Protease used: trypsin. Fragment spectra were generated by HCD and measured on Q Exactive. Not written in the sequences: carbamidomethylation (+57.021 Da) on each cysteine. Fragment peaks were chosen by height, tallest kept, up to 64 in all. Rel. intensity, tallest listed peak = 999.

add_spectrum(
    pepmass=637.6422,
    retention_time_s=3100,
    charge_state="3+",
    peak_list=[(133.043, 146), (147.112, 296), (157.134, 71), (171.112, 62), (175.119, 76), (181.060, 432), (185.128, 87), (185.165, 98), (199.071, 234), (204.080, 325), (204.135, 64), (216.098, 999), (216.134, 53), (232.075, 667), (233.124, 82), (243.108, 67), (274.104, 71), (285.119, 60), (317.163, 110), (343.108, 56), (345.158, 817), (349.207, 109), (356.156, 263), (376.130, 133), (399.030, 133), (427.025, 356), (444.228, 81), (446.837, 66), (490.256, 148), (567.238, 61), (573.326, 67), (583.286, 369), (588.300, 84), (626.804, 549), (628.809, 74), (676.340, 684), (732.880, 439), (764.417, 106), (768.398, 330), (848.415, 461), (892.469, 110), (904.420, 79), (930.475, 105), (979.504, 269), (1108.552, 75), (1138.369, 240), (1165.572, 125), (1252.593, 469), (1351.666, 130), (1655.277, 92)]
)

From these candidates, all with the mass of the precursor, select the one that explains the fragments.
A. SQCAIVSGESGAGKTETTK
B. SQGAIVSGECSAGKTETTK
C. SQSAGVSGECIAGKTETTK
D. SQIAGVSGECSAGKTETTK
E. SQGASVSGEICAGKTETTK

It's A: SQCAIVSGESGAGKTETTK. How many b and y ions match? 18 for A, 5 for B, 6 for C, 5 for D and 6 for E.

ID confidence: 0.99
Fragment ions:
* 133.043 = imm(C(cam))
* 147.112 = y1
* 157.134 = internal AI-CO
* 185.128 = internal AI
* 199.071 = b2-NH3
* 204.080 = internal CA-CO
* 216.098 = b2
* 232.075 = internal CA
* 274.104 = internal SGE
* 345.158 = internal CAI
* 349.207 = y3
* 376.130 = b3
* 444.228 = internal CAIV
* 490.256 = y10^2
* 583.286 = y12^2
* 626.804 = y13^2
* 676.340 = y14^2
* 732.880 = y15^2
* 764.417 = y7
* 768.398 = y16^2
* 848.415 = y17^2
* 892.469 = y9
* 979.504 = y10
* 1108.552 = y11
* 1165.572 = y12
* 1252.593 = y13
* 1351.666 = y14